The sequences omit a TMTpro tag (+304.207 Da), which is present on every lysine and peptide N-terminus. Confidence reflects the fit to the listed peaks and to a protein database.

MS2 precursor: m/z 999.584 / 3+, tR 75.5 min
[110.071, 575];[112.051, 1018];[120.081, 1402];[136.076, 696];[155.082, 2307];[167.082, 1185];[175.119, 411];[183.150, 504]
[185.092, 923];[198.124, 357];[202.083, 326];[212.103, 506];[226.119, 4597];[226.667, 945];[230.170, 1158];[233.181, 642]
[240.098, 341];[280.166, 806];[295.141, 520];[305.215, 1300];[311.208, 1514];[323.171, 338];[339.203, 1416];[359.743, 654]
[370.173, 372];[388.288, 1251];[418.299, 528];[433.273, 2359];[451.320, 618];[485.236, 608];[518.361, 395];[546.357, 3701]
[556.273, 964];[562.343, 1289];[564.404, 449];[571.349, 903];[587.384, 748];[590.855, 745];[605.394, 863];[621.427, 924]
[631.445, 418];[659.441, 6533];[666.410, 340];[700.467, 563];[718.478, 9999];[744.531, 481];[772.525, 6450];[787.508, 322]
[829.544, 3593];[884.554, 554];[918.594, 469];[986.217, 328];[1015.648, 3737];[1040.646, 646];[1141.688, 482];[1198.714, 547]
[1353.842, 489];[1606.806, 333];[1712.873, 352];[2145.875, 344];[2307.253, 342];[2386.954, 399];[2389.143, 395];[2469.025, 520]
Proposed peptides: {"QILLGPNTGLSGGMPGALPSLPGKI": "almost certain"}
Modified residues: only the fixed ones; Chemical formula: C123[13C]14H232N30[15N]4O37S; Calculated monoisotopic mass: 2995.7389 Da; Backbone bonds with an ion: 14 of 24; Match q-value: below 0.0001; From protein: Mitochondrial import receptor subunit TOM22 homolog (TOMM22, Q9NS69); Location: 118-142; Organism: Homo sapiens; Precursor neutral mass: 2995.730 Da; Order not fixed by the main ion series: P6-N7, L10-M14, P15-L18, S20-L21, K24-I25
Peaks accounted for: 155.082 [internal GP], 167.082 [internal PS-H2O], 185.092 [internal PS], 202.083 [internal SGG], 212.103 [internal PN], 226.119 [internal PGA], 305.215 [intact tag], 339.203 [internal PGAL], 359.743 [y4^2], 370.173 [internal GPNT], 433.273 [b1], 518.361 [a2], 546.357 [b2], 564.404 [y2], 587.384 [internal PGK], 621.427 [y3], 631.445 [a3], 659.441 [b3], 700.467 [y4-H2O], 718.478 [y4], 744.531 [a4], 772.525 [b4], 829.544 [b5], 884.554 [internal PSLPGK], 918.594 [y6], 1015.648 [y7], 1040.646 [b7], 1141.688 [b8], 1198.714 [b9], 1353.842 [y11]

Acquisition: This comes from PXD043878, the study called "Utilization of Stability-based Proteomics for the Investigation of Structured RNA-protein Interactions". Sample: Homo sapiens. Conditions of this sample: strain: LNCaP; material: nuclear lysate. The enzyme used for digestion was trypsin. Note that the data were acquired on Orbitrap Exploris 480 with HCD fragmentation.